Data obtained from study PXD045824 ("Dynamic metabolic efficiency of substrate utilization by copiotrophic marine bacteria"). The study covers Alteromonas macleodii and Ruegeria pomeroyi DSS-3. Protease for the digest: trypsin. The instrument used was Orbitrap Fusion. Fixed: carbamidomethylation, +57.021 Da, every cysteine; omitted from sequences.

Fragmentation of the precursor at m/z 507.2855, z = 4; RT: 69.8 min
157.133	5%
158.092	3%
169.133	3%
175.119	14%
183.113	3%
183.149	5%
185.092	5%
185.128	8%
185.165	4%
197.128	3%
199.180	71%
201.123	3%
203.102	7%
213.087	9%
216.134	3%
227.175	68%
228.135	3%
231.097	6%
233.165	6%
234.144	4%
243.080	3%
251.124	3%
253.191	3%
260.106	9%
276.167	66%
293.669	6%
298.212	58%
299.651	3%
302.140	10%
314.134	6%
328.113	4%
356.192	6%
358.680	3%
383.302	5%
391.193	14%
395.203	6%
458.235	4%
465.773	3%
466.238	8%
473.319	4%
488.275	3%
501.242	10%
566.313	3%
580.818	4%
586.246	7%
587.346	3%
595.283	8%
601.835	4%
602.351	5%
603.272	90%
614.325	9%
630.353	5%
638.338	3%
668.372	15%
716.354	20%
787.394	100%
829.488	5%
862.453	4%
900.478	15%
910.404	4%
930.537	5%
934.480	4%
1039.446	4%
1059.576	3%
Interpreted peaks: a2+ (203.102), b2-H2O+ (213.087), y2-H2O+ (216.134), b2+ (231.097), y2+ (234.144), b4++ (251.124), b3-NH3+ (328.113), b6++ (356.192), y4+ (458.235), y9++ (488.275), b4+ (501.242), y11++ (566.313), y12++ (601.835), b12-H2O++ (602.351), b5+ (614.325), y6+ (668.372), y8+ (862.453)
Sequences that fit:
  TENRIPLAGVIGHPISHSK (fairly high)
Modifications: none
Molecular formula: C89H148N28O26
Mass error: +0.5 ppm
Bond coverage: 11 of 18
Protein's organism: Ruegeria pomeroyi
Likely also present: MQVTETLNEGLKR (3+, m/z 506.94): y1+ (175.119), b2+ (260.106), y4+ (473.319), y7+ (829.488), y8+ (930.537), y9+ (1059.576)